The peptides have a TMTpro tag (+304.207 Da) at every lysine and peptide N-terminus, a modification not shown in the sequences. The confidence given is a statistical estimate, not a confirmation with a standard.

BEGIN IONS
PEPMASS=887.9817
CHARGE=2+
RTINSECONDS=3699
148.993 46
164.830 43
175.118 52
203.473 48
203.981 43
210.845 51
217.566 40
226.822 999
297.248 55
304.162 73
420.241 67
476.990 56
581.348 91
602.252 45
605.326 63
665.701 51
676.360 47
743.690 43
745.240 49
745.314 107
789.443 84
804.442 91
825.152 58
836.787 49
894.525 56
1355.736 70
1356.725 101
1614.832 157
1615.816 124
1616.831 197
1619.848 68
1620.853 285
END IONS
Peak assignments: {"y1": 175.118, "y2": 304.162, "y12": 1355.736, "b1": 420.241, "b3": 605.326, "b4": 676.360, "b5": 789.443}
Candidates, best first:
1. DGQALQLQLAEER - 0.90
Mods: only the fixed ones | Elemental formula: C69[13C]7H128N20[15N]2O26 | Monoisotopic mass: 1773.9546 Da | Cleavages seen: 6 of 12 | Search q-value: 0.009 | Observed mass: 1773.949 Da | Order not shown by the fragments: G2-Q3, Q6-E11

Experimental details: Proteins were proteolysed with trypsin. Spectrometer: Orbitrap Fusion Lumos.